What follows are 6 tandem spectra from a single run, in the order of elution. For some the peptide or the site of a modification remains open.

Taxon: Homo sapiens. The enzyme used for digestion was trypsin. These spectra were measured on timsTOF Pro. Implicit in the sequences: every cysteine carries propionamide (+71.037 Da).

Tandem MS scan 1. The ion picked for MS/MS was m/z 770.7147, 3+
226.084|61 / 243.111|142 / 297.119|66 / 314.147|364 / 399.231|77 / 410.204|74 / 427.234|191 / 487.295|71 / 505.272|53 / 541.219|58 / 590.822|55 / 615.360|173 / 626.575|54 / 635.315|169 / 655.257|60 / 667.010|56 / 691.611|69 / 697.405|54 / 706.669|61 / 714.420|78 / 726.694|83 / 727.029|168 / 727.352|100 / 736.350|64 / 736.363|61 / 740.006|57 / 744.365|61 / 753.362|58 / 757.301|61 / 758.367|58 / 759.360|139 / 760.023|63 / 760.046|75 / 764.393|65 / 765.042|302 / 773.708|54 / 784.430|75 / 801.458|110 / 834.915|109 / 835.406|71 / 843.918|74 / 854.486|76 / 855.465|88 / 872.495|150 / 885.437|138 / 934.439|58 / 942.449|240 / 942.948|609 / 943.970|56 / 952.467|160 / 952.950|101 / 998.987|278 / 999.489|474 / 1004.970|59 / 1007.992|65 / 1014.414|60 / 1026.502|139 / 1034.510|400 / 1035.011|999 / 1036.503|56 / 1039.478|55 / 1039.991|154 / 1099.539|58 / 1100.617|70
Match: NQALNT[Dehydrated]DNYGHDLASVQALQR - tentative, 60%; alternatively NQALNTD[Dehydrated]NYGHDLASVQALQR - speculative, 25%; alternatively another sequence or form - speculative, 15%
The doubt is over which residue is modified.
What each peak is (top candidate):
226.084|61 [b2-NH3] / 243.111|142 [b2] / 297.119|66 [b3-NH3] / 314.147|364 [b3] / 399.231|77 [y3-NH3] / 410.204|74 [b4-NH3] / 427.234|191 [b4] / 487.295|71 [y4] / 505.272|53 [none] / 541.219|58 [none] / 590.822|55 [none] / 615.360|173 [y5] / 626.575|54 [none] / 635.315|169 [none] / 655.257|60 [none] / 667.010|56 [none] / 691.611|69 [none] / 697.405|54 [y6-NH3] / 706.669|61 [none] / 714.420|78 [y6] / 726.694|83 [none] / 727.029|168 [none] / 727.352|100 [none] / 736.350|64 [none] / 736.363|61 [none] / 740.006|57 [none] / 744.365|61 [none] / 753.362|58 [none] / 757.301|61 [none] / 758.367|58 [none] / 759.360|139 [none] / 760.023|63 [none] / 760.046|75 [none] / 764.393|65 [none] / 765.042|302 [precursor-NH3^3] / 773.708|54 [none] / 784.430|75 [y7-NH3] / 801.458|110 [y7] / 834.915|109 [y15-H2O^2] / 835.406|71 [y15-NH3^2] / 843.918|74 [y15^2] / 854.486|76 [y8-H2O] / 855.465|88 [y8-NH3] / 872.495|150 [y8] / 885.437|138 [y16^2] / 934.439|58 [none] / 942.449|240 [y17^2] / 942.948|609 [none] / 943.970|56 [none] / 952.467|160 [none] / 952.950|101 [none] / 998.987|278 [y18^2] / 999.489|474 [y18^2+i] / 1004.970|59 [none] / 1007.992|65 [none] / 1014.414|60 [none] / 1026.502|139 [none] / 1034.510|400 [y19^2] / 1035.011|999 [none] / 1036.503|56 [none] / 1039.478|55 [none] / 1039.991|154 [none] / 1099.539|58 [none] / 1100.617|70 [y10]

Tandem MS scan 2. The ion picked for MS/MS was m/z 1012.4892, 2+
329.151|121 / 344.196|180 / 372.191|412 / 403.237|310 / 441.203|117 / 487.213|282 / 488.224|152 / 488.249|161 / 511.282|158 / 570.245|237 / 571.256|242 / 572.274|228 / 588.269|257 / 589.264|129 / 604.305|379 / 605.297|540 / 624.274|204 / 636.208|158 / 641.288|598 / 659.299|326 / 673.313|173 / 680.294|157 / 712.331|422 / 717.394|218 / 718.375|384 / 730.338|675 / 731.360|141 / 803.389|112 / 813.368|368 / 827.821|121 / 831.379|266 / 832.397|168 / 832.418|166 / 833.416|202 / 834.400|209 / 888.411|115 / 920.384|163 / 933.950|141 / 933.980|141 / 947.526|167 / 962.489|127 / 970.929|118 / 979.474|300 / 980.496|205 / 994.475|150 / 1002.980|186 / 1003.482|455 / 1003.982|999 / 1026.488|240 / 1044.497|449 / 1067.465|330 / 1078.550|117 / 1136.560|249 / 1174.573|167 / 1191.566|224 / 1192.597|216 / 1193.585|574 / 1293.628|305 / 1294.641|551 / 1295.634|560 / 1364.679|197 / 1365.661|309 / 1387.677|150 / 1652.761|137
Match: GTGGVDTAATGGVFDISN[Deamidated]LDR - fair, 80%; alternatively GTGGVDTAATGGVFDISNLDR selected as M+1 - speculative, 10%
Deamidation and a 13C precursor both add about 1 Da.
What each peak is (top candidate):
329.151|121 [none] / 344.196|180 [a5] / 372.191|412 [b5] / 403.237|310 [y3] / 441.203|117 [none] / 487.213|282 [b6] / 488.224|152 [none] / 488.249|161 [none] / 511.282|158 [none] / 570.245|237 [b7-H2O] / 571.256|242 [none] / 572.274|228 [none] / 588.269|257 [b7] / 589.264|129 [none] / 604.305|379 [none] / 605.297|540 [y5] / 624.274|204 [none] / 636.208|158 [none] / 641.288|598 [b8-H2O] / 659.299|326 [b8] / 673.313|173 [none] / 680.294|157 [none] / 712.331|422 [b9-H2O] / 717.394|218 [none] / 718.375|384 [y6] / 730.338|675 [b9] / 731.360|141 [none] / 803.389|112 [a10] / 813.368|368 [b10-H2O] / 827.821|121 [none] / 831.379|266 [b10] / 832.397|168 [none] / 832.418|166 [none] / 833.416|202 [y7] / 834.400|209 [none] / 888.411|115 [b11] / 920.384|163 [none] / 933.950|141 [none] / 933.980|141 [none] / 947.526|167 [none] / 962.489|127 [none] / 970.929|118 [none] / 979.474|300 [none] / 980.496|205 [none] / 994.475|150 [none] / 1002.980|186 [none] / 1003.482|455 [precursor-H2O^2] / 1003.982|999 [precursor-NH3^2] / 1026.488|240 [b13-H2O] / 1044.497|449 [b13] / 1067.465|330 [none] / 1078.550|117 [none] / 1136.560|249 [y10] / 1174.573|167 [none] / 1191.566|224 [b14] / 1192.597|216 [none] / 1193.585|574 [y11] / 1293.628|305 [none] / 1294.641|551 [y12] / 1295.634|560 [y12+i] / 1364.679|197 [none] / 1365.661|309 [y13] / 1387.677|150 [none] / 1652.761|137 [y16]

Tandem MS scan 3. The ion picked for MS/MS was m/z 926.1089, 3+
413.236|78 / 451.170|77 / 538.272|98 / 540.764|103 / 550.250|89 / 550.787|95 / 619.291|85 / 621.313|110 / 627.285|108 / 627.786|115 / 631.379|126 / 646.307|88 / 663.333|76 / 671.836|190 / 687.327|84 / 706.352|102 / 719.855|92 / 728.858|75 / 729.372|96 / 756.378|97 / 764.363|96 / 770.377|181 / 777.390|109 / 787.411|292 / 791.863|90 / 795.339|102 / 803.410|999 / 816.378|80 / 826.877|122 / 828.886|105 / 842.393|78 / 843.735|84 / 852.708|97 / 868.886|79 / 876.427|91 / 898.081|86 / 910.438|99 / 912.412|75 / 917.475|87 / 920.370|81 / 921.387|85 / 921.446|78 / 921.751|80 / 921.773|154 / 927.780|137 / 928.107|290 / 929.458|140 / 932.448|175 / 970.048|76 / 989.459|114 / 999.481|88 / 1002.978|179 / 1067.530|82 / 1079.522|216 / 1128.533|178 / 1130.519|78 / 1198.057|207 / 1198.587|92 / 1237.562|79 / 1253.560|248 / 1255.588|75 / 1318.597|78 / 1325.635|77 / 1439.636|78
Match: AYHEQLT[Dehydrated]VAEITNACFEPANQM[Oxidation]VK - speculative, 10%; alternatively AYHEQLTVAEIT[Dehydrated]NACFEPANQM[Oxidation]VK - speculative, 10%; alternatively AYHE[Dehydrated]QLTVAEITNACFEPANQM[Oxidation]VK - speculative, 5%; alternatively AYHEQLTVAE[Dehydrated]ITNACFEPANQM[Oxidation]VK - speculative, 5%; alternatively another sequence or form - fair, 70%
The doubt is over which residue is modified.
What each peak is (top candidate):
413.236|78 [VAEI internal] / 451.170|77 [none] / 538.272|98 [none] / 540.764|103 [none] / 550.250|89 [none] / 550.787|95 [none] / 619.291|85 [none] / 621.313|110 [none] / 627.285|108 [y10^2] / 627.786|115 [y10^2+i] / 631.379|126 [none] / 646.307|88 [none] / 663.333|76 [none] / 671.836|190 [none] / 687.327|84 [none] / 706.352|102 [y6] / 719.855|92 [none] / 728.858|75 [none] / 729.372|96 [none] / 756.378|97 [none] / 764.363|96 [none] / 770.377|181 [none] / 777.390|109 [none] / 787.411|292 [none] / 791.863|90 [none] / 795.339|102 [none] / 803.410|999 [y7] / 816.378|80 [none] / 826.877|122 [y14^2] / 828.886|105 [none] / 842.393|78 [none] / 843.735|84 [none] / 852.708|97 [none] / 868.886|79 [none] / 876.427|91 [none] / 898.081|86 [none] / 910.438|99 [none] / 912.412|75 [none] / 917.475|87 [none] / 920.370|81 [none] / 921.387|85 [none] / 921.446|78 [none] / 921.751|80 [none] / 921.773|154 [none] / 927.780|137 [none] / 928.107|290 [none] / 929.458|140 [none] / 932.448|175 [y8] / 970.048|76 [none] / 989.459|114 [none] / 999.481|88 [none] / 1002.978|179 [none] / 1067.530|82 [none] / 1079.522|216 [y9] / 1128.533|178 [b20^2] / 1130.519|78 [none] / 1198.057|207 [none] / 1198.587|92 [none] / 1237.562|79 [none] / 1253.560|248 [y10] / 1255.588|75 [none] / 1318.597|78 [none] / 1325.635|77 [none] / 1439.636|78 [none]

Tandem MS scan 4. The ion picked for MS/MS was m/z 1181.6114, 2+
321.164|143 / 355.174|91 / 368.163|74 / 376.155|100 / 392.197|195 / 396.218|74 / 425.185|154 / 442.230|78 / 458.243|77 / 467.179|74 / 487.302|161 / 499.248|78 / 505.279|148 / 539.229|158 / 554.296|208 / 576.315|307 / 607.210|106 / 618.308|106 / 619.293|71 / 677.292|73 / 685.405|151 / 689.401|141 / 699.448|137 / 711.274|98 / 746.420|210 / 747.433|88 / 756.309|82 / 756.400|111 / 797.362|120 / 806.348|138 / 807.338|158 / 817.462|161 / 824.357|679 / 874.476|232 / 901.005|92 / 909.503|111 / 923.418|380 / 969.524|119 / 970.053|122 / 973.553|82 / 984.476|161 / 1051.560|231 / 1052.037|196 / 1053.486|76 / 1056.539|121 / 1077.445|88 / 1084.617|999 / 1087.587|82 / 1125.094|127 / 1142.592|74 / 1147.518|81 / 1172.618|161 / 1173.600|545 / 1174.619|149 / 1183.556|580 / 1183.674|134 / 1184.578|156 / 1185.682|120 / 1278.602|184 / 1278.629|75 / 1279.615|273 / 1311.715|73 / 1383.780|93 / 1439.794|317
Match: NFYGGN[Deamidated]GIVGAQVPLGAGIALACK - good, 95%
PTMs: deamidation on N6 | Precursor mass error: -2.9 ppm
What each peak is:
321.164|143 [y2] / 355.174|91 [none] / 368.163|74 [FYG internal] / 376.155|100 [none] / 392.197|195 [y3] / 396.218|74 [none] / 425.185|154 [b3] / 442.230|78 [none] / 458.243|77 [none] / 467.179|74 [none] / 487.302|161 [none] / 499.248|78 [none] / 505.279|148 [y4] / 539.229|158 [b5] / 554.296|208 [none] / 576.315|307 [y5] / 607.210|106 [none] / 618.308|106 [none] / 619.293|71 [none] / 677.292|73 [none] / 685.405|151 [none] / 689.401|141 [y6] / 699.448|137 [none] / 711.274|98 [b7] / 746.420|210 [y7] / 747.433|88 [none] / 756.309|82 [none] / 756.400|111 [none] / 797.362|120 [none] / 806.348|138 [b8-H2O] / 807.338|158 [b8-NH3] / 817.462|161 [y8] / 824.357|679 [b8] / 874.476|232 [y9] / 901.005|92 [none] / 909.503|111 [none] / 923.418|380 [b9] / 969.524|119 [y21^2] / 970.053|122 [none] / 973.553|82 [none] / 984.476|161 [none] / 1051.560|231 [none] / 1052.037|196 [none] / 1053.486|76 [none] / 1056.539|121 [none] / 1077.445|88 [none] / 1084.617|999 [y11] / 1087.587|82 [none] / 1125.094|127 [none] / 1142.592|74 [none] / 1147.518|81 [none] / 1172.618|161 [precursor-H2O^2] / 1173.600|545 [none] / 1174.619|149 [none] / 1183.556|580 [none] / 1183.674|134 [y12] / 1184.578|156 [none] / 1185.682|120 [none] / 1278.602|184 [b13] / 1278.629|75 [none] / 1279.615|273 [b13+i] / 1311.715|73 [none] / 1383.780|93 [none] / 1439.794|317 [y15]

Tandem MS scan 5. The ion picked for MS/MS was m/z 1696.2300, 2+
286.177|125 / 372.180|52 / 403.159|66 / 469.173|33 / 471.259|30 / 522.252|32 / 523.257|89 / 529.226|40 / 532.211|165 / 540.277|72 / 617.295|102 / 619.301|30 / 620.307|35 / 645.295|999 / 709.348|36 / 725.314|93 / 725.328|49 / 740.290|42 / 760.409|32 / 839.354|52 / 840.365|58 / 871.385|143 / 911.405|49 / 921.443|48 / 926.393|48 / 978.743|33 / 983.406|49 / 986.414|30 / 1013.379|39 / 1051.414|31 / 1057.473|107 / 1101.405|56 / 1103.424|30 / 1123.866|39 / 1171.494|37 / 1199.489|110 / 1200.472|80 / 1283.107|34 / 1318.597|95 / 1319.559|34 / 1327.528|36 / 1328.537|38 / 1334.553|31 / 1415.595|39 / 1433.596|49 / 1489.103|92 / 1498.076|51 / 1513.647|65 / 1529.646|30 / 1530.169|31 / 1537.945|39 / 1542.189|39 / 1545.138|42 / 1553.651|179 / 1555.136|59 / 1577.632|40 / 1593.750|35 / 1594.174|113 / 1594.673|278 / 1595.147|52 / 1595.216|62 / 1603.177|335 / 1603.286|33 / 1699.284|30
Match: CVEELPEWNFDGSSTLQSEGSNSDM[Oxidation]YLVPA - good, 90%
PTMs: oxidation on M25 | Precursor mass error: -2.6 ppm | Peptide ends: one end was not made by the enzyme
What each peak is:
286.177|125 [y3] / 372.180|52 [none] / 403.159|66 [b3] / 469.173|33 [none] / 471.259|30 [none] / 522.252|32 [none] / 523.257|89 [M[Oxidation]YLV internal] / 529.226|40 [none] / 532.211|165 [b4] / 540.277|72 [none] / 617.295|102 [a5] / 619.301|30 [none] / 620.307|35 [none] / 645.295|999 [b5] / 709.348|36 [y6] / 725.314|93 [none] / 725.328|49 [none] / 740.290|42 [none] / 760.409|32 [none] / 839.354|52 [none] / 840.365|58 [none] / 871.385|143 [b7] / 911.405|49 [y8] / 921.443|48 [none] / 926.393|48 [none] / 978.743|33 [none] / 983.406|49 [none] / 986.414|30 [none] / 1013.379|39 [none] / 1051.414|31 [none] / 1057.473|107 [b8] / 1101.405|56 [none] / 1103.424|30 [none] / 1123.866|39 [none] / 1171.494|37 [b9] / 1199.489|110 [none] / 1200.472|80 [none] / 1283.107|34 [none] / 1318.597|95 [b10] / 1319.559|34 [none] / 1327.528|36 [none] / 1328.537|38 [none] / 1334.553|31 [none] / 1415.595|39 [b11-H2O] / 1433.596|49 [b11] / 1489.103|92 [none] / 1498.076|51 [none] / 1513.647|65 [y14] / 1529.646|30 [none] / 1530.169|31 [none] / 1537.945|39 [none] / 1542.189|39 [none] / 1545.138|42 [none] / 1553.651|179 [none] / 1555.136|59 [none] / 1577.632|40 [b13] / 1593.750|35 [none] / 1594.174|113 [none] / 1594.673|278 [none] / 1595.147|52 [none] / 1595.216|62 [none] / 1603.177|335 [none] / 1603.286|33 [none] / 1699.284|30 [none]

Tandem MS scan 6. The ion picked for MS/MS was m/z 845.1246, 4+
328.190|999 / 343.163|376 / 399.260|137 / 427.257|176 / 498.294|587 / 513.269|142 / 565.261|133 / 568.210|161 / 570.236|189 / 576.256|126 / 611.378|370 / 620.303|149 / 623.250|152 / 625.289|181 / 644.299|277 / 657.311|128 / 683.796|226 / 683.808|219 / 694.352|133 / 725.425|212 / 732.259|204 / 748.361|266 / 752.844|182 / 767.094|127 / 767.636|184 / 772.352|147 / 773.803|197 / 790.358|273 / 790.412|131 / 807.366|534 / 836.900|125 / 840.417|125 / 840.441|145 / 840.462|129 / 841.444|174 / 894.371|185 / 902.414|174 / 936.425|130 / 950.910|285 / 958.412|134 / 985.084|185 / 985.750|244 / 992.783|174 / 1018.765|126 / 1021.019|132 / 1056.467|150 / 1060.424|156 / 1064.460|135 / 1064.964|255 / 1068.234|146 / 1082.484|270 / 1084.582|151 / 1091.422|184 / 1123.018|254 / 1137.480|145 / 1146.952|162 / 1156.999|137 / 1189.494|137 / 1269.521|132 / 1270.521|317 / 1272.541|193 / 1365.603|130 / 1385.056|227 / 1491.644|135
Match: VDIVAINDPFIDLNYMVYM[Oxidation]FQYDSTHGK + an iron(III) ion in place of three protons (+52.911 Da) (site open) - speculative, 30%; alternatively VDIVAINDPFIDLNYM[Oxidation]VYMFQYDSTHGK with an iron(III) ion in place of three protons (+52.911 Da) (unlocalised) - speculative, 10%; alternatively another sequence or form - tentative, 60%
The doubt is over which residue is modified.
What each peak is (top candidate):
328.190|999 [b3] / 343.163|376 [IND internal] / 399.260|137 [a4] / 427.257|176 [b4] / 498.294|587 [b5] / 513.269|142 [none] / 565.261|133 [none] / 568.210|161 [none] / 570.236|189 [none] / 576.256|126 [none] / 611.378|370 [b6] / 620.303|149 [none] / 623.250|152 [none] / 625.289|181 [none] / 644.299|277 [y6] / 657.311|128 [none] / 683.796|226 [none] / 683.808|219 [none] / 694.352|133 [none] / 725.425|212 [b7] / 732.259|204 [none] / 748.361|266 [none] / 752.844|182 [none] / 767.094|127 [none] / 767.636|184 [none] / 772.352|147 [none] / 773.803|197 [none] / 790.358|273 [none] / 790.412|131 [none] / 807.366|534 [y7] / 836.900|125 [none] / 840.417|125 [none] / 840.441|145 [b8] / 840.462|129 [none] / 841.444|174 [none] / 894.371|185 [none] / 902.414|174 [none] / 936.425|130 [none] / 950.910|285 [none] / 958.412|134 [none] / 985.084|185 [none] / 985.750|244 [none] / 992.783|174 [none] / 1018.765|126 [none] / 1021.019|132 [none] / 1056.467|150 [none] / 1060.424|156 [none] / 1064.460|135 [y9-H2O] / 1064.964|255 [none] / 1068.234|146 [none] / 1082.484|270 [y9] / 1084.582|151 [b10] / 1091.422|184 [none] / 1123.018|254 [none] / 1137.480|145 [none] / 1146.952|162 [none] / 1156.999|137 [none] / 1189.494|137 [none] / 1269.521|132 [y20^2] / 1270.521|317 [none] / 1272.541|193 [none] / 1365.603|130 [b12] / 1385.056|227 [none] / 1491.644|135 [y12]